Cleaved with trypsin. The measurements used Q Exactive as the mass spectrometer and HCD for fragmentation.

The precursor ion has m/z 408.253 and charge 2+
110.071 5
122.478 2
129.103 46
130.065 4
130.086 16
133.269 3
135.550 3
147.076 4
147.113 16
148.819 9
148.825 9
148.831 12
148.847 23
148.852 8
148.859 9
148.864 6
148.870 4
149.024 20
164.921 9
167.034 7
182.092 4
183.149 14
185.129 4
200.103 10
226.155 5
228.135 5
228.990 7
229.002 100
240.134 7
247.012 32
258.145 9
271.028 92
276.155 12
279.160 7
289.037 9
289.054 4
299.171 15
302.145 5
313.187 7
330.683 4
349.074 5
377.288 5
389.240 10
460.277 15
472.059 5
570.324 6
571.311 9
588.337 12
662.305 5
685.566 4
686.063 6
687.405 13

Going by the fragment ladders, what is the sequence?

Precursor record: m/z 408.253 | charge 2+ | neutral mass 814.491 Da.

The y-ion series, read from the C-terminus, with a start of 19.018 (water plus a proton):
y1 147.113: +128.095 = K
y2 276.155: +129.042 = E
y3 389.240: +113.085 = L/I
y4 460.277: +71.037 = A
y5 588.337: +128.060 = Q
y6 687.405: +99.068 = V
The whole peptide (MH+) lies 128.09 above the last y ion, matching K

We match the spectrum to KVQALEK, calculated mass 814.491 Da. Telling L from I takes more than these masses.

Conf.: 99%
Annotation: [(147.11, "y1"), (276.16, "y2"), (389.24, "y3"), (460.28, "y4"), (588.34, "y5"), (687.41, "y6"), (129.10, "y1-H2O"), (130.09, "y1-NH3"), (258.15, "y2-H2O"), (570.32, "y5-H2O"), (571.31, "y5-NH3")]